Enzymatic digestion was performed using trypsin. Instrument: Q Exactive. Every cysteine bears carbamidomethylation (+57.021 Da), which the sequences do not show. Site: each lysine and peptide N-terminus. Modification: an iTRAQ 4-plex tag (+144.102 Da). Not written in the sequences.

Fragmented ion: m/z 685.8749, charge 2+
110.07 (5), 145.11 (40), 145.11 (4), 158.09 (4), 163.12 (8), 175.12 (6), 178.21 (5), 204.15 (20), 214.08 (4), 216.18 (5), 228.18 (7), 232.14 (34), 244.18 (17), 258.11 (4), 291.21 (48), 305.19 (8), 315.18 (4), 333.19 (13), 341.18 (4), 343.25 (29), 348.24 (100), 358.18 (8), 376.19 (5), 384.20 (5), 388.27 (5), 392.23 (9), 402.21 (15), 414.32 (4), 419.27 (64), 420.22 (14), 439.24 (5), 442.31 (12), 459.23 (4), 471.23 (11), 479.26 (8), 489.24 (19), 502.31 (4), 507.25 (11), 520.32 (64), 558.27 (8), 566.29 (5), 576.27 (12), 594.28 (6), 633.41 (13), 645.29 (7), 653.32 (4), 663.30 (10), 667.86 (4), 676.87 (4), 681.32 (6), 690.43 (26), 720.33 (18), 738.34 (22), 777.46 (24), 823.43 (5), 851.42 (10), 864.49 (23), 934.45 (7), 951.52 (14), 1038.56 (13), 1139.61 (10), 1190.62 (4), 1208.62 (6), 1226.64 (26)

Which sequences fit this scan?
STSSSSGLTAGK [99%]

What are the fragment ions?
mz,ion
291.21,y1
348.24,y2
419.27,y3
520.32,y4
633.41,y5
690.43,y6
777.46,y7
864.49,y8
951.52,y9
1038.56,y10
1139.61,y11
232.14,b1
333.19,b2
420.22,b3
507.25,b4
594.28,b5
681.32,b6
738.34,b7
851.42,b8
502.31,y4-H2O
315.18,b2-H2O
402.21,b3-H2O
489.24,b4-H2O
576.27,b5-H2O
663.30,b6-H2O
720.33,b7-H2O
934.45,b9-H2O
204.15,a1
305.19,a2
392.23,a3
479.26,a4
566.29,a5
653.32,a6
823.43,a8
676.87,precursor-H2O^2
145.11,whole tag

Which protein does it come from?
MICOS complex subunit Mic60 (Immt, Q8CAQ8), residues 34 to 45.

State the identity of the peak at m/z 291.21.
The peak at m/z 291.21 is the ion y1, which here means the last residue (K), charge 1+.

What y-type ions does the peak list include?
y1, y2, y3, y4, y5, y6, y7, y8, y9, y10 and y11.